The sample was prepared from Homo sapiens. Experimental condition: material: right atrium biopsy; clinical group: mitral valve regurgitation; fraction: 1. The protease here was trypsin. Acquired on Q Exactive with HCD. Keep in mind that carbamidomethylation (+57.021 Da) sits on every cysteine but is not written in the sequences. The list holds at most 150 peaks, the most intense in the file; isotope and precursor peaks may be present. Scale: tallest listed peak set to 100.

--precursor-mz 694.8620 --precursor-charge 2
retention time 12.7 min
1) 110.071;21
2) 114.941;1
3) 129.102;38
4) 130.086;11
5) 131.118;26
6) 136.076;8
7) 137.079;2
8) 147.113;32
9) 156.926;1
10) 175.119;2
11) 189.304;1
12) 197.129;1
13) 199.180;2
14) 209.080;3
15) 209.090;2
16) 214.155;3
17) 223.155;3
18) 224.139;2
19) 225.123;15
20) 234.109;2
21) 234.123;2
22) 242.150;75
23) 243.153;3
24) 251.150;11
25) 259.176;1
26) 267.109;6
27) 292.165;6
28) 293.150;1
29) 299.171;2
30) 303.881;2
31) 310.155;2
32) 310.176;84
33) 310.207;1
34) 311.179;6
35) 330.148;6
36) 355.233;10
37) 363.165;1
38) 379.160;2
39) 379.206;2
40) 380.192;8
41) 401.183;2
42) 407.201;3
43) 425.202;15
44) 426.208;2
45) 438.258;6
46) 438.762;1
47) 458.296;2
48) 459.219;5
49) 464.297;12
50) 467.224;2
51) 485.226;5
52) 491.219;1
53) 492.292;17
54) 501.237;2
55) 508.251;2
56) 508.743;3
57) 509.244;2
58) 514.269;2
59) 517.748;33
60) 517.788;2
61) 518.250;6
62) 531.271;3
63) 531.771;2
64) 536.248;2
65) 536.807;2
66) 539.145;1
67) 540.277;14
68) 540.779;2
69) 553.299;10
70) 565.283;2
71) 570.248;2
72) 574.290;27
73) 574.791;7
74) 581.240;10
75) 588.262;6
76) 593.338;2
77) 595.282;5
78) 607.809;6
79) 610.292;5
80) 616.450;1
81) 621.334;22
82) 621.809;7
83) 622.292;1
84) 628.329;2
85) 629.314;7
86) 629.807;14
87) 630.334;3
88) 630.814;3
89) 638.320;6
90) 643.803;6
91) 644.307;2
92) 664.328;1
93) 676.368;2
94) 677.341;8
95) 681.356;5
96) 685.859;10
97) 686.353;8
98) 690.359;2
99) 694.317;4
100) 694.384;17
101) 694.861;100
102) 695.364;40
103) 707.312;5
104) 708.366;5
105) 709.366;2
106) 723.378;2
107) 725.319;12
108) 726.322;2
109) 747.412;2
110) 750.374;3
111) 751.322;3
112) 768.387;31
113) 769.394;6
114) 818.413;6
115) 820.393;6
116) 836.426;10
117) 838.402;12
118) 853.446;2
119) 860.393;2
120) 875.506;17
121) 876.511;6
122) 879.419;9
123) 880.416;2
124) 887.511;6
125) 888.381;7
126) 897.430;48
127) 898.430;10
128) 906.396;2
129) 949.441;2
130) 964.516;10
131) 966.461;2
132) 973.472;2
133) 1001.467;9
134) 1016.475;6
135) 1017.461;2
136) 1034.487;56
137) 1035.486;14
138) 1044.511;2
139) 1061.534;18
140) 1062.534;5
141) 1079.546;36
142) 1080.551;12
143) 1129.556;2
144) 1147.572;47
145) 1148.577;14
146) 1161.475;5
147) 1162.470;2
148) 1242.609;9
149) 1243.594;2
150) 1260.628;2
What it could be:
#1 LQLHESQKDYK (prob. 99%)
Elemental formula: C61H97N17O20
Calculated monoisotopic mass: 1387.7096 Da
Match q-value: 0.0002
Protein: Src substrate cortactin (CTTN, Q14247)
Location: 256-266
Residues the ladder does not order: none
Assigned peaks:
| m/z | ion |
|---|---|
| 110.071 | immonium H |
| 129.102 | y1-H2O |
| 130.086 | y1-NH3 |
| 136.076 | immonium Y |
| 137.079 | immonium Y M+1 |
| 147.113 | y1 |
| 214.155 | a2 |
| 223.155 | int. LH-CO |
| 224.139 | b2-H2O |
| 225.123 | b2-NH3 |
| 242.150 | b2 |
| 243.153 | b2 M+1 |
| 251.150 | int. LH |
| 267.109 | int. HE |
| 292.165 | y2-H2O |
| 293.150 | y2-NH3 |
| 310.176 | y2 |
| 311.179 | y2 M+1 |
| 355.233 | b3 |
| 379.206 | int. QLH |
| 380.192 | int. LHE |
| 425.202 | y3 |
| 426.208 | y3 M+1 |
| 459.219 | int. SQKD |
| 464.297 | a4 |
| 467.224 | int. LHES |
| 492.292 | b4 |
| 508.251 | int. QLHE |
| 508.743 | y8-H2O++ |
| 509.244 | y8-H2O++ M+1 |
| 517.748 | y8++ |
| 518.250 | y8++ M+1 |
| 531.271 | b9-H2O++ |
| 531.771 | b9-H2O++ M+1 |
| 540.277 | b9++ |
| 540.779 | b9++ M+1 |
| 553.299 | y4 |
| 565.283 | y9-H2O++ |
| 574.290 | y9++ |
| 574.791 | y9++ M+1 |
| 593.338 | a5 |
| 621.334 | b5 |
| 621.809 | b10++ |
| 629.314 | y10-H2O++ |
| 629.807 | y10-NH3++ |
| 638.320 | y10++ |
| 664.328 | y5-NH3 |
| 681.356 | y5 |
| 685.859 | prec-H2O++ |
| 690.359 | b6-H2O |
| 694.861 | prec++ |
| 695.364 | prec++ M+1 |
| 708.366 | b6 |
| 709.366 | b6 M+1 |
| 750.374 | y6-H2O |
| 768.387 | y6 |
| 769.394 | y6 M+1 |
| 818.413 | b7-H2O |
| 836.426 | b7 |
| 879.419 | y7-H2O |
| 880.416 | y7-H2O M+1 |
| 897.430 | y7 |
| 898.430 | y7 M+1 |
| 964.516 | b8 |
| 1016.475 | y8-H2O |
| 1017.461 | y8-NH3 |
| 1034.487 | y8 |
| 1035.486 | y8 M+1 |
| 1061.534 | b9-H2O |
| 1062.534 | b9-H2O M+1 |
| 1079.546 | b9 |
| 1080.551 | b9 M+1 |
| 1129.556 | y9-H2O |
| 1147.572 | y9 |
| 1148.577 | y9 M+1 |
| 1242.609 | b10 |